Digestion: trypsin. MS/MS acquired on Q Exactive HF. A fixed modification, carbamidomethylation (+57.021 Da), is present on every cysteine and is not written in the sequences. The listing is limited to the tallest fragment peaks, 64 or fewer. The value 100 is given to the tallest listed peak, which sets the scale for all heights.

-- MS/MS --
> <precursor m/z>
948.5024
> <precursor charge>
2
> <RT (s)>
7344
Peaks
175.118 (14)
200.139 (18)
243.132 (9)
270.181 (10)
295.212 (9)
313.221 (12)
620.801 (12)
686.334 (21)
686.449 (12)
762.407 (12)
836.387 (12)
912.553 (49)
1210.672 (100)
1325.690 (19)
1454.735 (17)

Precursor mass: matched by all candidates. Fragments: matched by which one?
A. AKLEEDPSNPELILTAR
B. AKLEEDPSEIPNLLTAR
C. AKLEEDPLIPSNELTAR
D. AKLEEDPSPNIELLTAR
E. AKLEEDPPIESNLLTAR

Option A. Count of matched b and y ions: 9 for A, 7 for B, 7 for C, 7 for D and 7 for E.

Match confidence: firm, 99%
Labelled peaks: 175.118 y1; 686.449 y6; 912.553 y8; 1210.672 y11; 1325.690 y12; 1454.735 y13; 200.139 b2; 313.221 b3; 686.334 b6; 295.212 b3-H2O; 243.132 internal LE